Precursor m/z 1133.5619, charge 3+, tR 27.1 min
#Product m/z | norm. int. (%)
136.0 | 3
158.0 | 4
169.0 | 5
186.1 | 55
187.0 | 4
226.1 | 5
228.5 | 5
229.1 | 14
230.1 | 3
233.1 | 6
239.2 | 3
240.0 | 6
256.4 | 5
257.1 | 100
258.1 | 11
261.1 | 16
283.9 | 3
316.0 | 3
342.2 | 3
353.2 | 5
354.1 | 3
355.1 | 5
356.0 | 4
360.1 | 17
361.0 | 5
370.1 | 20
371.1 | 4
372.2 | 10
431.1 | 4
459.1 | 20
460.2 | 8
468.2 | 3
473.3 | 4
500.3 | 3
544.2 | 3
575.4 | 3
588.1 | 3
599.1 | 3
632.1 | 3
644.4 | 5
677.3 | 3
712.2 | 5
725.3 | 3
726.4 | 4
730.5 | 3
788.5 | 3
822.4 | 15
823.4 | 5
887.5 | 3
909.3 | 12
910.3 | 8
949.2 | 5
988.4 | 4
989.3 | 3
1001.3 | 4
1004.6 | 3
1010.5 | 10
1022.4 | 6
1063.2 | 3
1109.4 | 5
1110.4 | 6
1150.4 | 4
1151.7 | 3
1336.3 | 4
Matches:
1. NAALPYVVSSNSDSIDTVITNQSISPHESPQK, probability 90%
Elemental formula: C145H232N40O54; Calculated mass: 3397.6638 Da; Matched intensity: 63%; Cleavages seen: 10 of 31; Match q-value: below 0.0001
Peak labels: 136.0 -> imm(Y) | 158.0 -> a2 | 169.0 -> b2-17 | 186.1 -> b2 | 229.1 -> a3 | 240.0 -> b3-17 | 257.1 -> b3 | 342.2 -> a4 | 353.2 -> b4-17 | 355.1 -> y3-17 | 370.1 -> b4 | 371.1 -> b4 13C | 372.2 -> y3 | 459.1 -> y4 | 460.2 -> y4 13C | 725.3 -> y6 | 822.4 -> y7 | 823.4 -> y7 13C | 909.3 -> y8 | 910.3 -> y8 13C | 1010.5 -> y28(3+) | 1022.4 -> y9 | 1109.4 -> y10

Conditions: The study's record names Drosophila melanogaster and Homo sapiens. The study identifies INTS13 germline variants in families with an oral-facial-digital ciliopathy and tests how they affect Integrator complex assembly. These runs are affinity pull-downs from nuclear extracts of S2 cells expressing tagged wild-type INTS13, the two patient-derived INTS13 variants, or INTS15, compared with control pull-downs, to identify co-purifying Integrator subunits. Sample conditions: strain: S2. Proteins were cut into peptides with trypsin. The data come from Orbitrap Fusion. Expect fragment mass errors of up to 0.5 m/z.